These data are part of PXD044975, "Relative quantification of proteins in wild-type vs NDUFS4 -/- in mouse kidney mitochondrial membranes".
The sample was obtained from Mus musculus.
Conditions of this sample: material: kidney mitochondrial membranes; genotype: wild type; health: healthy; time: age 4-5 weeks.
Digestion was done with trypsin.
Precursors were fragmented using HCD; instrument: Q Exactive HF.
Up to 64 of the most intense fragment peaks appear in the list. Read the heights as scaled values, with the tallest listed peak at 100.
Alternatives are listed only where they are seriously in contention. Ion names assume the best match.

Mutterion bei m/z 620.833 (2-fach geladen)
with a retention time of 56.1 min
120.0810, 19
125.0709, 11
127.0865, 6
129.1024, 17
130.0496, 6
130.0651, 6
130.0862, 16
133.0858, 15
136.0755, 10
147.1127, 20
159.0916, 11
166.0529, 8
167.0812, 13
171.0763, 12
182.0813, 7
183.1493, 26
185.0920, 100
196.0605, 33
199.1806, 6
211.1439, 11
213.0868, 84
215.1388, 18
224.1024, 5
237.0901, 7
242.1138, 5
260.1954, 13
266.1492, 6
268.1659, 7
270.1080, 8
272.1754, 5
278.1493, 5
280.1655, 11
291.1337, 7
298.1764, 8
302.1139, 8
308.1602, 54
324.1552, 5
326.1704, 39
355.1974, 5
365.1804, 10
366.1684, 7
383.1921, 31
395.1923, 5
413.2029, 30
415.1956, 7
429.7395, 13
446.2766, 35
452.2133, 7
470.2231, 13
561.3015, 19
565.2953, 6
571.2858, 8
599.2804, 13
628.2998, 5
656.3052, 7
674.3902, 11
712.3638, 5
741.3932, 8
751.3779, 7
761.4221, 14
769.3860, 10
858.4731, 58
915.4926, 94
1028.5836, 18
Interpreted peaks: [(147.1127, "y1+"), (260.1954, "y2+"), (446.2766, "y3+"), (561.3015, "y4+"), (674.3902, "y5+"), (761.4221, "y6+"), (858.4731, "y7+"), (429.7395, "y7++"), (915.4926, "y8+"), (1028.5836, "y9+"), (213.0868, "b2+"), (326.1704, "b3+"), (383.1921, "b4+"), (129.1024, "y1-H2O+"), (130.0862, "y1-NH3+"), (308.1602, "b3-H2O+"), (365.1804, "b4-H2O+"), (185.0920, "a2+"), (298.1764, "a3+"), (355.1974, "a4+"), (183.1493, "internal PL-CO"), (211.1439, "internal PL"), (224.1024, "internal GPS-H2O"), (242.1138, "internal GPS"), (268.1659, "internal PLG"), (302.1139, "internal DW"), (413.2029, "internal PSLD"), (415.1956, "internal LDW"), (599.2804, "internal PSLDW"), (712.3638, "internal PSLDWL"), (159.0916, "immonium W")]
Top hit: DPLGPSLDWLK, 99%
Mods: none | Cleavages seen: 9 of 10 | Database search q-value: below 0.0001 | Protein's organism: Mus musculus | Neutral mass: 1239.651 Da